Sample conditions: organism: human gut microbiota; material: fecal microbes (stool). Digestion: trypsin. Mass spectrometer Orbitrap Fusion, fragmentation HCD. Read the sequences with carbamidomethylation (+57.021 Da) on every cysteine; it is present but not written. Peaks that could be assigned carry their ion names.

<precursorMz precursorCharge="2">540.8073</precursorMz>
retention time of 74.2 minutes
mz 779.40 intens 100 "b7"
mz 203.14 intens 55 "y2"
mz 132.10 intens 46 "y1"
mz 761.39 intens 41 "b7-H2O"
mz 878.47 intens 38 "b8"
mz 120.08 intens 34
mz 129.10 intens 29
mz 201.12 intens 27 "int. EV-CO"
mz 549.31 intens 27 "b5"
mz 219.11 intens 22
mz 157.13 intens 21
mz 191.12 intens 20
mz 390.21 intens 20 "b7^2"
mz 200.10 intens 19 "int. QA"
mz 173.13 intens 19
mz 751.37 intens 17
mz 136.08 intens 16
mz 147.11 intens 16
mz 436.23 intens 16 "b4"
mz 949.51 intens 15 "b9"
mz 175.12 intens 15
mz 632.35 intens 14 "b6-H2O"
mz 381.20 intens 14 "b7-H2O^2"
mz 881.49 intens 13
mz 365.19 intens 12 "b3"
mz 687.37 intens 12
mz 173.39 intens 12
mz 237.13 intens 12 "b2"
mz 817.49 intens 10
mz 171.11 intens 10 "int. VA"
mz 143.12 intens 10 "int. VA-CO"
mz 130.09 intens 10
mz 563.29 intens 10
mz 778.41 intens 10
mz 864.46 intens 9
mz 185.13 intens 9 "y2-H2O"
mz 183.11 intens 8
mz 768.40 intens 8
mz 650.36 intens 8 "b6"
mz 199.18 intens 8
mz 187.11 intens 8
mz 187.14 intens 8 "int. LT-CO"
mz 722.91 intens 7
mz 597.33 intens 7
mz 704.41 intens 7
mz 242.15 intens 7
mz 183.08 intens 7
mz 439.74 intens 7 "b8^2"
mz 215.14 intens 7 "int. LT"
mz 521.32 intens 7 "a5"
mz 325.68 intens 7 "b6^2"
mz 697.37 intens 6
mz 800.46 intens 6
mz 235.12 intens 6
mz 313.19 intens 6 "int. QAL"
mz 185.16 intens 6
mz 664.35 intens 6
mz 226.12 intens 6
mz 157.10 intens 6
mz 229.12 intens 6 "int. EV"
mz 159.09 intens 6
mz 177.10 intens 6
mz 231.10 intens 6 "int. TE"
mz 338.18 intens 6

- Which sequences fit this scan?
  VHQALTEVAI
Certainty: very high, 99%

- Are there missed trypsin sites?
  No missed sites.

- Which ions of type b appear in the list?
  b2, b3, b4, b5, b6, b7, b8 and b9.

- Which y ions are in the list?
  y1 and y2.

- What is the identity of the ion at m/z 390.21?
  m/z 390.21, ion b7^2, the first 7 residues (VHQALTE), charge 2+.